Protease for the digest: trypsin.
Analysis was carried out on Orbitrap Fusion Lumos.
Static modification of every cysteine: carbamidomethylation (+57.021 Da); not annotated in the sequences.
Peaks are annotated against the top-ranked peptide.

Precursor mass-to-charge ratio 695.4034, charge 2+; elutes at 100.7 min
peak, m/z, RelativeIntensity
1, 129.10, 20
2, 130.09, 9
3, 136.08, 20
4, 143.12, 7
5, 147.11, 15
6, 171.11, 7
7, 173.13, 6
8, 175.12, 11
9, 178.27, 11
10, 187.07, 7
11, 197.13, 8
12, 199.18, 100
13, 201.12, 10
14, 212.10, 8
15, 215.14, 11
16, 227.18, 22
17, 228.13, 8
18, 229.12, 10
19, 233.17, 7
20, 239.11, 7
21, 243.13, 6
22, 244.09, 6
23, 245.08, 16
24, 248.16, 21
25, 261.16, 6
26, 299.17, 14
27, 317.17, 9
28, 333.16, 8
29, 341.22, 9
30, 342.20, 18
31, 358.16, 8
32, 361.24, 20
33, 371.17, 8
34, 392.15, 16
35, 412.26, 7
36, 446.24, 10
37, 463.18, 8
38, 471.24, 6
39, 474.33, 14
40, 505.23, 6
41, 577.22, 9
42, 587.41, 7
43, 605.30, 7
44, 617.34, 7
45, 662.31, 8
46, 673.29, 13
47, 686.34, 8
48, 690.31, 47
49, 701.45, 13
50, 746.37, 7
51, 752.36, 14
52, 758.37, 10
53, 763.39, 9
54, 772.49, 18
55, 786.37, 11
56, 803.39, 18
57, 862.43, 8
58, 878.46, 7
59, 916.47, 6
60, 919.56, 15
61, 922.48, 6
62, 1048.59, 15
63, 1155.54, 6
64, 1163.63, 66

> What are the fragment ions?
m/z 147.11: y(1) +K
m/z 248.16: y(2) +T
m/z 361.24: y(3) +I
m/z 474.33: y(4) +I
m/z 587.41: y(5) +L
m/z 701.45: y(6) +N
m/z 772.49: y(7) +A
m/z 919.56: y(8) +F
m/z 1163.63: y(10) +DE
m/z 227.18: b(2) +LI
m/z 342.20: b(3) +D
m/z 471.24: b(4) +E
m/z 803.39: b(7) +FAN
m/z 916.47: b(8) +L
m/z 129.10: y(1)-H2O
m/z 130.09: y(1)-NH3
m/z 786.37: b(7)-NH3
m/z 199.18: a(2)
m/z 197.13: int(IT-H2O)
m/z 201.12: int(ID-CO)
m/z 215.14: int(IT)
m/z 228.13: int(NL)
m/z 229.12: int(ID)
m/z 245.08: int(DE)
m/z 299.17: int(ANL)
m/z 333.16: int(FAN)
m/z 341.22: int(NLI)
m/z 358.16: int(IDE)
m/z 392.15: int(DEF)
m/z 412.26: int(ANLI)
m/z 446.24: int(FANL)
m/z 463.18: int(DEFA)
m/z 505.23: int(IDEF)

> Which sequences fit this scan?
LIDEFANLIITK - 0.99

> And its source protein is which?
Uncharacterized protein (g.12752, A0A1B6GAN3, Cuerna arida), residues 136 to 147.